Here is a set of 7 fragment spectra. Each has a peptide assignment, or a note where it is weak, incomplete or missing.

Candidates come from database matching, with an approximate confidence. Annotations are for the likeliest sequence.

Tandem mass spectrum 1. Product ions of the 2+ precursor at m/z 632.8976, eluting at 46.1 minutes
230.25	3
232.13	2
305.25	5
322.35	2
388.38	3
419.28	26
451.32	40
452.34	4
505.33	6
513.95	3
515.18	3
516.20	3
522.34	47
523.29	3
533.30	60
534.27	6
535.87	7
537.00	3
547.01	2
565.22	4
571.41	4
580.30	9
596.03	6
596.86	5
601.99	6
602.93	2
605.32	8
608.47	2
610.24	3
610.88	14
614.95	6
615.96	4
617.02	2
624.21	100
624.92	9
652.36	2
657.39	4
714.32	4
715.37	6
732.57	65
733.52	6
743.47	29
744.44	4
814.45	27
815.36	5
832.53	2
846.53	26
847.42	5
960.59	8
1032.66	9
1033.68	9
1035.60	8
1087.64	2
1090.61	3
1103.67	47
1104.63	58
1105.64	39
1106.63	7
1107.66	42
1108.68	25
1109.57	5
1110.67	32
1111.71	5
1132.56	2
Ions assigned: none
Proposed sequence: no reliable match

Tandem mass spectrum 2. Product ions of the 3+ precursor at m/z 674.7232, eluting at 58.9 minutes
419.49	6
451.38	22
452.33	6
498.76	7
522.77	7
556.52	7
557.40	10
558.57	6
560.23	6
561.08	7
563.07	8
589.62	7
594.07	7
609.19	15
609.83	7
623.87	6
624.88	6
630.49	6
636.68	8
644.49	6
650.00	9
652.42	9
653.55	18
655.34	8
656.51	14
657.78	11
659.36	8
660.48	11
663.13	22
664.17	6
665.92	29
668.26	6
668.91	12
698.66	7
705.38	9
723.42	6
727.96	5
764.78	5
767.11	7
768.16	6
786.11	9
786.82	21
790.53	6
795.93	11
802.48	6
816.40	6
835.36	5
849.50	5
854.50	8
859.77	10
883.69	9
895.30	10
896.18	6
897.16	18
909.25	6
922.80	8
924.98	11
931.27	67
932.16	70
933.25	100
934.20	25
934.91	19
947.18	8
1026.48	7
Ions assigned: 451.38 = y1 +K(tmtpro), 883.69 = y2 +K(tmtpro), 727.96 = y7(2+), 802.48 = y8(2+) +C(mmts), 655.34 = b3 +(tmtpro)-NC(mmts)S, 1026.48 = b6 +IEE, 786.82 = b8(2+) +IK(tmtpro), 668.91 = prec-18(3+), 452.33 = y1 M+1
Proposed sequence: (tmtpro)-NC(mmts)SIEEIK(tmtpro)K(tmtpro)
Match confidence: fairly high, 90%
Other possibilities: n/a
Theoretical neutral mass: 2021.1471 Da
Species: Homo sapiens

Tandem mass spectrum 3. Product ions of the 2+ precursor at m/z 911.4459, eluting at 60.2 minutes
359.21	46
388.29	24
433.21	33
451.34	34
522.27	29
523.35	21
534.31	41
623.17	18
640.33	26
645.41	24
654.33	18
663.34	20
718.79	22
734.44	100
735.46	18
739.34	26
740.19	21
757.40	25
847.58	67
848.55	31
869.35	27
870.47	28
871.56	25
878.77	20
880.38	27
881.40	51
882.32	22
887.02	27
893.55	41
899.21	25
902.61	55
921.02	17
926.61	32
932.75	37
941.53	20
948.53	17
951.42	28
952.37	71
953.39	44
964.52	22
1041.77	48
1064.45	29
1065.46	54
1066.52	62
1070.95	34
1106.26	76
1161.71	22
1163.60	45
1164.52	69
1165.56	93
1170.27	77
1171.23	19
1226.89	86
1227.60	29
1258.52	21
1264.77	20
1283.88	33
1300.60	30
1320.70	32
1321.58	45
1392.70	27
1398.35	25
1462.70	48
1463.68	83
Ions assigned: none
Proposed sequence: none found

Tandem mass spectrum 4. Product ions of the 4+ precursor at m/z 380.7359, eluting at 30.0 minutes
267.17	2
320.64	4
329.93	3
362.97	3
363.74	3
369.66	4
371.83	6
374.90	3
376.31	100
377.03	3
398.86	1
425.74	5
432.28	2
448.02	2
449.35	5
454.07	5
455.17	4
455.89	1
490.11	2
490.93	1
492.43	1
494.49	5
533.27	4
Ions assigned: 533.27 = y4, 267.17 = y4(2+), 376.31 = prec-18(4+)
Proposed sequence: (tmtpro)-K(tmtpro)LHTQER
Match confidence: low, 60%
Other possibilities: n/a

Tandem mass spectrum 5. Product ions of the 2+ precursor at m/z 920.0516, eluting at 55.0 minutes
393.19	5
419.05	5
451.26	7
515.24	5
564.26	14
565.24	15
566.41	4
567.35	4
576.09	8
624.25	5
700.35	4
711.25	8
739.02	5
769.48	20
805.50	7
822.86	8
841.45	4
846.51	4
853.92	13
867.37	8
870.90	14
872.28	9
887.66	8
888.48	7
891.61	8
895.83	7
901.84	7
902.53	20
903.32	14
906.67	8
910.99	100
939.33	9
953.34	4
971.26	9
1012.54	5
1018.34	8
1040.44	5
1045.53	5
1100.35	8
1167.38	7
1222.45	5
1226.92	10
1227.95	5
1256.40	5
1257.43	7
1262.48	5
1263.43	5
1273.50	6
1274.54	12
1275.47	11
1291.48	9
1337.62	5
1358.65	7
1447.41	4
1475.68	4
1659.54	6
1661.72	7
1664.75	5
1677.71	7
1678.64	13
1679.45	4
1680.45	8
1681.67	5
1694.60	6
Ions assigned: none
Proposed sequence: unknown

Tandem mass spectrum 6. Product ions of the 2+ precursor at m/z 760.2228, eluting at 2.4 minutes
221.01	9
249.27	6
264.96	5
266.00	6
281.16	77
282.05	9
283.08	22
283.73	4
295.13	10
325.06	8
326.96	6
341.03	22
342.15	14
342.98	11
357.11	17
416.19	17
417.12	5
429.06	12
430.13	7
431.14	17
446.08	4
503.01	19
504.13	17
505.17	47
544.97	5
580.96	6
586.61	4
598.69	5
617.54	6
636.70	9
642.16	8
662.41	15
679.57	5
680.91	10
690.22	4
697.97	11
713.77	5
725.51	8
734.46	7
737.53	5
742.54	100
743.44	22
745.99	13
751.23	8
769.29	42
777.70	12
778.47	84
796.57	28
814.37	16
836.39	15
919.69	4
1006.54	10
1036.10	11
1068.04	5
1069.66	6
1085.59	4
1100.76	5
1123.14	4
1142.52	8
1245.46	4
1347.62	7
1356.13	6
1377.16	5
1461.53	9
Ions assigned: none
Proposed sequence: not identified

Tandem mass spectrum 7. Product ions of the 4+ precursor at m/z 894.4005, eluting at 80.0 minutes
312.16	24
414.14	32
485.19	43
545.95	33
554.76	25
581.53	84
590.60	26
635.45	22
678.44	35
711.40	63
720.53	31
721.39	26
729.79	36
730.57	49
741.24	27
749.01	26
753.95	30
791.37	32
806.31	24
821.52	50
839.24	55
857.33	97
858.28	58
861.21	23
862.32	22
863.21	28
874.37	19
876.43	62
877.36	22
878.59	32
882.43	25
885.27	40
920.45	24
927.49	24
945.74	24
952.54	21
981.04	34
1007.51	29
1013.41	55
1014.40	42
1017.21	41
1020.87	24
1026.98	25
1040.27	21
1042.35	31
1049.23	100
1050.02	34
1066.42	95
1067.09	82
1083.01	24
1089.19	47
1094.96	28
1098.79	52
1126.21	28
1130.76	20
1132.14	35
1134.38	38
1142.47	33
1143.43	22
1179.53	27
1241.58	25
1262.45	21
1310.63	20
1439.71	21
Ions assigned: 741.24 = y6, 927.49 = y8 +GE, 1042.35 = y9 +D, 749.01 = b8(2+), 806.31 = b9(2+) +D, 952.54 = b11(2+) +YE, 1017.21 = b12(2+) +E, 1066.42 = b13(2+) +V, 1094.96 = b14(2+) +G, 1130.76 = b15(2+) +A, 1179.53 = b16-17(2+) or b16-18(2+)
Proposed sequence: (tmtpro)-EDMAALEK(tmtpro)DYEEVGADSADGEDEGEEY
Match confidence: fairly high, 85%
Other possibilities: n/a
Theoretical neutral mass: 3573.5598 Da
Species: Homo sapiens

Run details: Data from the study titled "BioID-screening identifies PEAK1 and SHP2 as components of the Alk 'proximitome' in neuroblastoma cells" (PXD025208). The sample was taken from Homo sapiens. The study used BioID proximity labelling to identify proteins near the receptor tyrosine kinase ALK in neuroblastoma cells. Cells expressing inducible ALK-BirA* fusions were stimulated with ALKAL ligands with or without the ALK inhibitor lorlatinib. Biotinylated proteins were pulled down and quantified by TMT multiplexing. Streptavidin pull-down of biotinylated proteins, on-bead LysC/trypsin digestion, TMTpro 16-plex labelling, high-pH reversed-phase fractionation into 5 fractions; nanoLC C18 on Orbitrap Fusion Lumos, SPS-MS3 reporter quantitation. Recorded for this sample: strain: neuroblastoma cell line expressing inducible ALK-BirA*; material: cells; extract: streptavidin pull-down of biotinylated proteins. Peptides were generated by digestion with trypsin. Setup: Orbitrap Fusion Lumos, CID. The fragment scans are low resolution (about ±0.5 m/z).